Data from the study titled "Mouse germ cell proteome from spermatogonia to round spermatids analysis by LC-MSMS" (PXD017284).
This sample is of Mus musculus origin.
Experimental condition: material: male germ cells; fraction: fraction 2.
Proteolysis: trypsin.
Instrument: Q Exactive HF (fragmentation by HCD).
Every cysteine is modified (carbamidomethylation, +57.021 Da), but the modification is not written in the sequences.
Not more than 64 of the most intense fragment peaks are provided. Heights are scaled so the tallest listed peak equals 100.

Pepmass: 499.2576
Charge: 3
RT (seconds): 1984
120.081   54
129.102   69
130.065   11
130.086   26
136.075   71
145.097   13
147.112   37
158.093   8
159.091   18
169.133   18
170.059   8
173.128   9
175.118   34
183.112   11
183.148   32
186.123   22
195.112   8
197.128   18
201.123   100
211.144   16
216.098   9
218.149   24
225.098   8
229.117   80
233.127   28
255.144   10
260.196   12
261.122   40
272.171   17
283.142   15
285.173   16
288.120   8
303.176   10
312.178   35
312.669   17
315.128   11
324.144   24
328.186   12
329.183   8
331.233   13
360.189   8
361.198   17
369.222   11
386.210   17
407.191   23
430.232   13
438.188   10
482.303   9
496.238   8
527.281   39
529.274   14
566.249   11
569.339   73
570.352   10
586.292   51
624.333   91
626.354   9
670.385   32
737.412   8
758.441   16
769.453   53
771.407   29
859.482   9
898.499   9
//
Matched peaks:
ion	m/z
y1	147.112
y2	260.196
y3	331.233
y7	758.441
y8	859.482
b2	324.144
b3	438.188
b4	566.249
y1-H2O	129.102
y1-NH3	130.086
immonium W	159.091
Shortlist: {"WHNQATGEQIAIK": "90%"}
Modified residues: none | Formula: C66H102N20O20 | Monoisotopic mass: 1494.7579 Da | Cleavages seen: 8 of 12 | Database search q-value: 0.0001 | Protein: Inhibitor of nuclear factor kappa-B kinase subunit beta (Ikbkb, O88351) | Measured neutral mass: 1494.751 Da | Order not fixed by the main ion series: W1-H2, G7-I10